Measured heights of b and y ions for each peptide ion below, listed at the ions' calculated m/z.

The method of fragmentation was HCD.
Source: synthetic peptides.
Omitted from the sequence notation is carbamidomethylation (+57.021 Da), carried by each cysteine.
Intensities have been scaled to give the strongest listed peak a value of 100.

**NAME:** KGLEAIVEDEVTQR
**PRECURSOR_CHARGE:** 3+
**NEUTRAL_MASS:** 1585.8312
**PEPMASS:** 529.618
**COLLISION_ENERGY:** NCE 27
175.119 = 8 = y1
202.616 = 4 = y3^2+
252.150 = 5 = y4^2+
299.208 = 1 = b3
303.178 = 14 = y2
306.689 = 2 = b6^2+
356.224 = 4 = b7^2+
374.185 = 3 = y6^2+
404.225 = 88 = y3
420.745 = 2 = b8^2+
428.250 = 4 = b4
438.707 = 2 = y7^2+
478.258 = 3 = b9^2+
488.241 = 4 = y8^2+
499.287 = 23 = b5
503.294 = 56 = y4
542.780 = 3 = b10^2+
612.372 = 100 = b6
632.336 = 25 = y5
642.838 = 2 = b12^2+
711.440 = 56 = b7
747.363 = 51 = y6
840.483 = 17 = b8
876.406 = 34 = y7
955.509 = 18 = b9
975.474 = 5 = y8
1084.552 = 24 = b10
1183.620 = 1 = b11

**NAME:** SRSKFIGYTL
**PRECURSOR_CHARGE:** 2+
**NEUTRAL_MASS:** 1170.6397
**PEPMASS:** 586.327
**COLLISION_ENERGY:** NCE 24
132.102 = 3 = y1
233.150 = 66 = y2
244.140 = 5 = b2
331.172 = 2 = b3
360.214 = 2 = b6^2+
396.213 = 6 = y3
453.234 = 5 = y4
459.267 = 11 = b4
470.256 = 68 = b8^2+
520.780 = 100 = b9^2+
566.318 = 7 = y5
606.336 = 18 = b5
713.387 = 4 = y6
719.420 = 50 = b6
776.441 = 22 = b7
928.514 = 6 = y8
939.505 = 60 = b8
1040.552 = 4 = b9

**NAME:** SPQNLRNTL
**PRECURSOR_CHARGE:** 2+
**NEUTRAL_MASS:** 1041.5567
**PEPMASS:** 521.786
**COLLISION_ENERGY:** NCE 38
132.102 = 8 = y1
185.092 = 22 = b2
233.150 = 5 = y2
313.151 = 6 = b3
348.693 = 1 = b6^2+
405.714 = 2 = b7^2+
427.194 = 4 = b4
478.270 = 18 = y8^2+
503.294 = 23 = y4
540.278 = 2 = b5
616.378 = 31 = y5
696.379 = 8 = b6
730.421 = 100 = y6
810.422 = 5 = b7
858.479 = 96 = y7
911.469 = 2 = b8
955.532 = 7 = y8

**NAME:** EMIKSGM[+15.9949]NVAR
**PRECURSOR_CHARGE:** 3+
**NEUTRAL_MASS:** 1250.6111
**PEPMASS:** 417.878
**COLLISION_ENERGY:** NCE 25
173.116 = 1 = y3^2+
175.119 = 9 = y1
230.137 = 1 = y4^2+
246.156 = 74 = y2
261.090 = 4 = b2
303.655 = 3 = y5^2+
332.166 = 3 = y6^2+
345.224 = 16 = y3
375.682 = 8 = y7^2+
439.729 = 100 = y8^2+
459.267 = 40 = y4
496.271 = 64 = y9^2+
561.792 = 8 = y10^2+
606.303 = 3 = y5
663.324 = 3 = y6
750.356 = 26 = y7

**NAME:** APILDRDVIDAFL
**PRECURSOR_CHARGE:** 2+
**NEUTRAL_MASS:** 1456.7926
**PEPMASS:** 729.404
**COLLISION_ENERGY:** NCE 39
132.102 = 18 = y1
169.097 = 53 = b2
279.170 = 50 = y2
282.181 = 18 = b3
391.214 = 10 = b7^2+
395.265 = 5 = b4
440.748 = 6 = b8^2+
510.292 = 3 = b5
554.803 = 11 = b10^2+
666.393 = 4 = b6
781.420 = 26 = b7
880.489 = 18 = b8
948.515 = 3 = y8
993.573 = 6 = b9
1063.542 = 4 = y9
1108.600 = 100 = b10
1176.626 = 6 = y10
1179.637 = 26 = b11
1289.710 = 4 = y11
1326.705 = 2 = b12

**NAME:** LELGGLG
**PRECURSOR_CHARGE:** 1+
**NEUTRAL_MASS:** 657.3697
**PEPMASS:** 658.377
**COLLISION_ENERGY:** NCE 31
189.123 = 13 = y2
243.134 = 100 = b2
246.145 = 8 = y3
303.166 = 12 = y4
356.218 = 13 = b3
413.239 = 4 = b4
416.250 = 24 = y5
470.261 = 34 = b5
583.345 = 6 = b6

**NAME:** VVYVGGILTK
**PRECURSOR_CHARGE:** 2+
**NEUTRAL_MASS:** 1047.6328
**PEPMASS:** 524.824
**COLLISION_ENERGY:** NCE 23
199.144 = 66 = b2
248.160 = 2 = y2
361.245 = 2 = y3
362.207 = 23 = b3
425.755 = 25 = y8^2+
461.276 = 7 = b4
475.289 = 4 = y9^2+
518.297 = 1 = b5
531.350 = 4 = y5
588.372 = 42 = y6
687.440 = 23 = y7
850.503 = 100 = y8
949.572 = 5 = y9

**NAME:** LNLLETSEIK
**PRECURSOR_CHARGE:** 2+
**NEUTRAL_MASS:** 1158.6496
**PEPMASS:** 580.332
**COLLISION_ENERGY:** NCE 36
147.113 = 9 = y1
228.134 = 100 = b2
260.197 = 20 = y2
341.218 = 21 = b3
389.239 = 4 = y3
476.271 = 13 = y4
577.319 = 27 = y5
706.362 = 48 = y6
819.446 = 41 = y7
932.530 = 26 = y8
1046.573 = 9 = y9